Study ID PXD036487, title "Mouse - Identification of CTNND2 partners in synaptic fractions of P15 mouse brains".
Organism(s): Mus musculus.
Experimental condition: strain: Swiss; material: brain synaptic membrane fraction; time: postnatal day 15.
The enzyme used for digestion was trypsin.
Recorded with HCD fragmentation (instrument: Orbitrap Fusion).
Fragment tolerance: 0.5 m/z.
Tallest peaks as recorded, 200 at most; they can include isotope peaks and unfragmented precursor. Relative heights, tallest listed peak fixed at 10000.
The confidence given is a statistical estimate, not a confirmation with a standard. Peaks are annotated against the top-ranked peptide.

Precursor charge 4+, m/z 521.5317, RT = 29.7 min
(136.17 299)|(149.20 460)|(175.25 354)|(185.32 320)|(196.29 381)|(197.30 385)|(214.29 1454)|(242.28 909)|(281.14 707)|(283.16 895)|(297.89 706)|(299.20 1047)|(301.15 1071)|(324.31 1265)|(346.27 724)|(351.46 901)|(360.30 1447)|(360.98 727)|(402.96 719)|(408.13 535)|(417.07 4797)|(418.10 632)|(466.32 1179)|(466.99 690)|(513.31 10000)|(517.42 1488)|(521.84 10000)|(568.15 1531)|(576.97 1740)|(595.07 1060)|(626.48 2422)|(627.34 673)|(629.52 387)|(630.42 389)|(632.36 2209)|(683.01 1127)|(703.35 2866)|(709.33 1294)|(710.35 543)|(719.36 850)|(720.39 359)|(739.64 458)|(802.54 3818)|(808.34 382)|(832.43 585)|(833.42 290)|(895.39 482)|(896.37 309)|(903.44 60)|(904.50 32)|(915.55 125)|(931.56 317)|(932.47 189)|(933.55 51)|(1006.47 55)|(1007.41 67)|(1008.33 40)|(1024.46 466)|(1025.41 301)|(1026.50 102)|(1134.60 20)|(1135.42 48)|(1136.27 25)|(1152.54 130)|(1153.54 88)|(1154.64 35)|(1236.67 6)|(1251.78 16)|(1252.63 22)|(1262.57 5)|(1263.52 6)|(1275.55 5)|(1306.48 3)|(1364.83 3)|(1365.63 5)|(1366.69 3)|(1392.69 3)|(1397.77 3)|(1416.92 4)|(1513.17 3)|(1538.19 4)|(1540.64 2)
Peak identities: 297.89 y4^2+, 709.33 y5, 808.34 y6, 895.39 y7, 1024.46 y8, 1152.54 y9, 576.97 y9^2+, 626.48 y10^2+, 683.01 y11^2+, 739.64 y12^2+, 408.13 b4, 719.36 b7, 360.30 b7^2+, 832.43 b8, 417.07 b8^2+, 931.56 b9, 466.32 b9^2+, 595.07 b11^2+, 629.52 b12-18^2+, 351.46 b7-18^2+ or b3, 568.15 y9-18^2+ or y9-17^2+, 517.42 precursor-18^4+, 136.17 immonium Y, 710.35 y5 iso1, 720.39 b7 iso1, 833.42 b8 iso1, 896.37 y7 iso1, 932.47 b9 iso1, 1025.41 y8 iso1, 1153.54 y9 iso1
Putative peptide: GHRGPTLLVQESVDYQRK
Match probability: 99%
Calculated mass: 2082.0970 Da | Mass error: +0.3 ppm | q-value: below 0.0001 | From protein: A-kinase anchor protein SPHKAP (Sphkap, Q6NSW3) | Residues: 1343-1360 | Order not fixed by the main ion series: G1-G4, P5-T6, Y15-K18